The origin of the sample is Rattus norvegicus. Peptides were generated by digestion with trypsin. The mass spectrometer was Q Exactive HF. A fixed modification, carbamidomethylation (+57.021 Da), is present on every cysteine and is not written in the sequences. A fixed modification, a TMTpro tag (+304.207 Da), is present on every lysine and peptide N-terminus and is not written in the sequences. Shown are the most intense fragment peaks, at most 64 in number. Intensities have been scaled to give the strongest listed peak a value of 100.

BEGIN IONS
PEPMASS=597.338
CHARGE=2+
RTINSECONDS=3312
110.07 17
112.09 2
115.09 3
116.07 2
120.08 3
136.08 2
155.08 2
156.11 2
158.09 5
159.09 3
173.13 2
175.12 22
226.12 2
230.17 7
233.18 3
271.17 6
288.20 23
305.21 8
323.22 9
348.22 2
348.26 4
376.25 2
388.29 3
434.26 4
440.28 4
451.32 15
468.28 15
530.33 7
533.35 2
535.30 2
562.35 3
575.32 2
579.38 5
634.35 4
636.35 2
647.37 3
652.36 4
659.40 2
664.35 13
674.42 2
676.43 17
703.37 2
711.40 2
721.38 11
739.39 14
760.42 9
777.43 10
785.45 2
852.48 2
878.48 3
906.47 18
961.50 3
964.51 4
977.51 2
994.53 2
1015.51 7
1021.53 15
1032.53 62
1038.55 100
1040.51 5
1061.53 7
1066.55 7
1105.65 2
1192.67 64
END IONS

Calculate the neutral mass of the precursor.
In daltons, 1192.661, from (m/z − 1.00728) × 2.

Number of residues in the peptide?
7 residues.

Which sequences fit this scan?
ETELELR, confident, 98%

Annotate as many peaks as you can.
R-NH3 immonium (112.09), y1-NH3 (158.09), y1 (175.12), y2-NH3 (271.17), y2 (288.20), cleaved tag (305.21), b1 (434.26), y4 (530.33), b2 (535.30), a3 (636.35), b3 (664.35), y6 (760.42), b4 (777.43), a5 (878.48), b5 (906.47)

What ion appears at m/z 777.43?
Assignment for m/z 777.43: b4, i.e. the first 4 residues (ETEL), charge 1+.